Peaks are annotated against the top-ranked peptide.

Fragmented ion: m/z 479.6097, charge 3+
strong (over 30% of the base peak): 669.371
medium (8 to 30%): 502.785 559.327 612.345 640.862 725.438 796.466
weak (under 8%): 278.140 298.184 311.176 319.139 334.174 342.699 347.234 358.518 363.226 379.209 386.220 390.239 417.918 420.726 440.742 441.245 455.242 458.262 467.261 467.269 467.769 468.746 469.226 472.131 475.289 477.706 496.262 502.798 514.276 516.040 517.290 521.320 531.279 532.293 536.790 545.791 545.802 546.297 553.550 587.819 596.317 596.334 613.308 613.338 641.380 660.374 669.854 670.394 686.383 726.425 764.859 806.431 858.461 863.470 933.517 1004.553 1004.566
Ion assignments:
ion	m/z
y3+	347.234
y4+	475.289
y5+	612.345
y6+	725.438
y6++	363.226
y7+	796.466
y8+	933.517
y8++	467.269
y9+	1004.566
y9++	502.785
y10++	559.327
y11++	640.862
y12++	669.371
b10++	545.791
y4-NH3+	458.262
y12-H2O++	660.374
b10-H2O++	536.790
int. IHQ	379.209
y8++ 13C	467.769
b10++ 13C	546.297
Match: VGYLAHAIHQVTK
Reliability: secure, 99%
PTMs: none
Molecular formula: C66H105N19O17
Theoretical neutral mass: 1435.7936 Da
Backbone bonds with an ion: 10 of 12
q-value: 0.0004

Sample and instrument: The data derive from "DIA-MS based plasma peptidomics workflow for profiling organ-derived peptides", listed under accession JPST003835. Sample source (organism): Mus musculus. Conditions of this sample: material: liver; extract: endogenous peptide extract. No enzymatic digestion preceded the measurement of these peptides. Acquisition instrument: timsTOF HT.